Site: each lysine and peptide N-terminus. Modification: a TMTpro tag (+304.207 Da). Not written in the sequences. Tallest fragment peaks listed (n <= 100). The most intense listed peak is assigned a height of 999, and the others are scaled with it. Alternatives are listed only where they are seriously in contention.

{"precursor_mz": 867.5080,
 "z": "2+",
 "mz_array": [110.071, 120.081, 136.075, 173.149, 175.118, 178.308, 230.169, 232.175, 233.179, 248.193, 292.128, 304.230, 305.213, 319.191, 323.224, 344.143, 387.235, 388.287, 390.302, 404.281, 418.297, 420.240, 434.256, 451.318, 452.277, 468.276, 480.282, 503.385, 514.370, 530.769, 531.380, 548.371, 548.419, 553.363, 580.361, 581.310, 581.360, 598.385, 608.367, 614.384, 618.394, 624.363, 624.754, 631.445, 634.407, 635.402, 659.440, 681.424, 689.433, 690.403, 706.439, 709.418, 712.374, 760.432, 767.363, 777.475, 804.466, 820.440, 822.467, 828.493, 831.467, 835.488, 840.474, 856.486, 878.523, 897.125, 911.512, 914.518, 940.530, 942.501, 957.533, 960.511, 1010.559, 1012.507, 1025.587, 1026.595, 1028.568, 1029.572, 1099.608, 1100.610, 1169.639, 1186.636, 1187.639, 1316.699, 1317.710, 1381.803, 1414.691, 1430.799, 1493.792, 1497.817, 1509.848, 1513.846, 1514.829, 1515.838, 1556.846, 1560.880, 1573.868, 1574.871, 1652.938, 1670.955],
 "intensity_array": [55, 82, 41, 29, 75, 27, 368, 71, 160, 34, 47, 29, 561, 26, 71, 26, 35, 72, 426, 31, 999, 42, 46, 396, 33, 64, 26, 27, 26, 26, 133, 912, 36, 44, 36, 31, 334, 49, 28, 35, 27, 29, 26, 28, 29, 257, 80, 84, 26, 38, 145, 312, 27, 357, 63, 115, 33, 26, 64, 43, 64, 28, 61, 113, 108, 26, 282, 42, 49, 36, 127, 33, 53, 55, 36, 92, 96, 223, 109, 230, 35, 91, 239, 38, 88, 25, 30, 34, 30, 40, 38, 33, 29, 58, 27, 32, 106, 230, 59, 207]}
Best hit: IYQFTAASPK (0.99)
Elemental formula: C69[13C]14H130N14[15N]4O21
Error: +0.3 ppm
Cleavages seen: 9 of 9
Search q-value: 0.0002
Protein's organism: Mus musculus
Residues the ladder does not order: none
Interpreted peaks: 120.081: immonium F, 136.075: immonium Y, 292.128: int. YQ, 305.213: tag ion, 390.302: a1, 418.297: b1, 451.318: y1, 548.371: y2, 553.363: a2, 581.360: b2, 635.402: y3, 681.424: a3, 706.439: y4, 709.418: b3, 777.475: y5, 828.493: a4, 856.486: b4, 878.523: y6, 957.533: b5, 1010.559: b6-H2O, 1025.587: y7, 1028.568: b6, 1099.608: b7, 1186.636: b8

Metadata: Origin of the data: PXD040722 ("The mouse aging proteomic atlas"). Taxon: Mus musculus. Sample conditions: strain: C57BL/6J; genotype: wild type; mixed in run: ages 6, 15, 24 and 30 months. The protease used was trypsin. Measurements were performed with Orbitrap Fusion Lumos as the instrument.